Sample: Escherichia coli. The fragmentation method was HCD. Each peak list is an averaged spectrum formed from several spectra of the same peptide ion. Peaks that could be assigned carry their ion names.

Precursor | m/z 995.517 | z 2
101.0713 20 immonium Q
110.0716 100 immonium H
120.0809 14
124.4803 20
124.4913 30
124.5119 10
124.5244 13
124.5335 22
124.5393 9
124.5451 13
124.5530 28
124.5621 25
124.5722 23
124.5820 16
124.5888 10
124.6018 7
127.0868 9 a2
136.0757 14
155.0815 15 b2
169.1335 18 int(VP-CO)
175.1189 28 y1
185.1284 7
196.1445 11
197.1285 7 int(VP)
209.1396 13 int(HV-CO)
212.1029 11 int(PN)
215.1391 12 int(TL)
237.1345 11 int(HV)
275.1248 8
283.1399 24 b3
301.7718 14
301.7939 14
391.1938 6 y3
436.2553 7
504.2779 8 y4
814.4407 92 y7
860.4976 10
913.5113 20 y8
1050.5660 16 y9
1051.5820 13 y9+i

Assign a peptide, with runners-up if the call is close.
PGQTLLLH[+79.9663]HVPNVLSER, 99%

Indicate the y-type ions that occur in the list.
y1, y3, y4, y7, y8 and y9.

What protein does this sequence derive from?
Cytosol aminopeptidase (pepA, P68767), residues 56 to 72.

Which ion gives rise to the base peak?
The peak at m/z 110.0716 belongs to immonium H, i.e. the immonium ion of histidine.

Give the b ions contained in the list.
b2 and b3.